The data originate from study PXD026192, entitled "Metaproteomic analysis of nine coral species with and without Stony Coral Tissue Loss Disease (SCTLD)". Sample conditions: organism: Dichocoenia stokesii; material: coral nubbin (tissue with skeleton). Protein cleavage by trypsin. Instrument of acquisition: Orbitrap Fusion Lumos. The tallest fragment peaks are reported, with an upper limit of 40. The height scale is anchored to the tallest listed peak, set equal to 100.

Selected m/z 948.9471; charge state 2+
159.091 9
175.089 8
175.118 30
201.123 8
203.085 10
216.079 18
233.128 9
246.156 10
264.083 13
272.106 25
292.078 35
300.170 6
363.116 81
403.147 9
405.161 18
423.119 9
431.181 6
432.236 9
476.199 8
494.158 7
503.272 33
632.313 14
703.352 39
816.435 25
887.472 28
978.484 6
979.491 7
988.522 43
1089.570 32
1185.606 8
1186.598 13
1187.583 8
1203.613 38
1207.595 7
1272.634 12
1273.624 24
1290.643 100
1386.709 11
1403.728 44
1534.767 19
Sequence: SVC[+57.0215]M[+15.9949]ISNTTAIAEAWAR (prob. 90%)
Chemical formula: C79H129N23O27S2 | Calculated monoisotopic mass: 1895.8870 Da | Intensity explained: 62% | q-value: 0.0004 | Measured neutral mass: 1895.880 Da | Order not fixed by the main ion series: S1-M4
Peak annotations: {"159.091": "imm(W)", "175.118": "y1", "201.123": "internal IS", "246.156": "y2", "432.236": "y3", "503.272": "y4", "632.313": "y5", "703.352": "y6", "816.435": "y7", "887.472": "y8", "988.522": "y9", "1089.570": "y10", "1185.606": "y11-H2O", "1203.613": "y11", "1272.634": "y12-H2O", "1273.624": "y12-NH3", "1290.643": "y12", "1386.709": "y13-NH3", "1403.728": "y13"}